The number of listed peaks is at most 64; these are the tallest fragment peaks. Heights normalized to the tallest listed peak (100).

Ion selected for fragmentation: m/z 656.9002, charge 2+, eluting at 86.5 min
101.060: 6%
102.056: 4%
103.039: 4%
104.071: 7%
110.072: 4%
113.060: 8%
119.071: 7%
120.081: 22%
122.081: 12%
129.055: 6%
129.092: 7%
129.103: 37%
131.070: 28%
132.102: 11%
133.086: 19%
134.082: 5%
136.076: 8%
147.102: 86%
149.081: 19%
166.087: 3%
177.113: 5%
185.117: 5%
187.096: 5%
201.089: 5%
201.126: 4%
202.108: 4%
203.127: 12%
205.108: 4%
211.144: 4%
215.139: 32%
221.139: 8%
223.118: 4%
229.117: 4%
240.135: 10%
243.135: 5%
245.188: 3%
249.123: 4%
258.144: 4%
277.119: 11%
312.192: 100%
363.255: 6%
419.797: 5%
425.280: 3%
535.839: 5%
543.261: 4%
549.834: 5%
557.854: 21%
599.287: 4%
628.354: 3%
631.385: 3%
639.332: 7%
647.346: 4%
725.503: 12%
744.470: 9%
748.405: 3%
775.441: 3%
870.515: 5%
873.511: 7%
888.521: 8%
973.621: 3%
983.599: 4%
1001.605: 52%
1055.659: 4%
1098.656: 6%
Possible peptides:
1. KEFLEKLLPPV [near certain]
Elemental formula: C64H105N13O16
Error: +4.3 ppm
Intensity explained: 37%
Bonds covered: 6 of 10
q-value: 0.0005
Source protein: Acyl-protein thioesterase 2 (LYPLA2, O95372)
Protein positions: 221-231
Protein's organism: Homo sapiens
Order not fixed by the main ion series: K1-E2, F3-E5, P10-V11
Identified fragments:
| m/z | ion |
|---|---|
| 102.06 | immonium E |
| 120.08 | immonium F |
| 215.14 | y2 |
| 240.14 | b2-H2O |
| 258.14 | b2 |
| 312.19 | y3 |
| 425.28 | y4 |
| 549.83 | b9^2 |
| 647.35 | b5 |
| 775.44 | b6 |
| 870.52 | b7-H2O |
| 888.52 | b7 |
| 983.60 | b8-H2O |
| 1001.61 | b8 |
| 1055.66 | y9 |
| 1098.66 | b9 |

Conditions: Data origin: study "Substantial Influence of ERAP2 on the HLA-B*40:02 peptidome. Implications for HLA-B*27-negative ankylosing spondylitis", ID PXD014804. Organism of origin: Homo sapiens. Sample details: strain: HMy2.C1R transfected with HLA-B*40:02; material: B lymphoblastoid cells; extract: HLA class I-bound peptides (W6/32 immunoaffinity, acid elution). The peptides went into the measurement without being digested by a protease. Instrument = Q Exactive; fragmentation = HCD.